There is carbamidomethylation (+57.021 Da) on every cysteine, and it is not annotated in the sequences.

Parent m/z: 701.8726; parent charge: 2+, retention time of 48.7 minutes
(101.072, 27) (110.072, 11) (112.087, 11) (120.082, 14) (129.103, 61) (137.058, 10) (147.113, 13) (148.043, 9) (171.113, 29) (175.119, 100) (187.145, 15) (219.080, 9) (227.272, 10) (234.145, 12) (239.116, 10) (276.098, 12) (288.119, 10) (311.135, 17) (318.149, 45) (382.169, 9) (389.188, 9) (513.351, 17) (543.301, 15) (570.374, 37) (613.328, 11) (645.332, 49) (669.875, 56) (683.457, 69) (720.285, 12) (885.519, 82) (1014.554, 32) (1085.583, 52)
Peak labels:
ion	m/z
immonium R-17	112.09
b2	171.11
y1	175.12
int M[+15.9949]A	219.08
int AES	288.12
b3	318.15
b4	389.19
y4	513.35
y10^2	543.30
y5	570.37
y12-64^2	613.33
y12^2	645.33
parent-64^2	669.88
y6	683.46
b7	720.29
y8	885.52
y9	1014.55
Best match: IGM[+15.9949]AESDLGPLKR
Match confidence: 0.99
Lower-ranked matches: none close
PTMs: oxidation on M3
Elemental formula: C59H103N17O20S
Precursor mass error: +1.5 ppm
Explained intensity: 68%
Backbone bonds with an ion: 9 of 12
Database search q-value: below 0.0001
Protein match: Invasion associated locus B family protein (Pden_1381, A1B1T8)
Protein positions: 192-204
Organism: Paracoccus denitrificans
Order taken from the database: S6-D7, P10-K12

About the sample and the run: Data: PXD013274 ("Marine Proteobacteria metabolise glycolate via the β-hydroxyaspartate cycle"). Origin (species): Paracoccus denitrificans PD1222. Protein digestion was performed with trypsin. The peptides were measured on Q Exactive.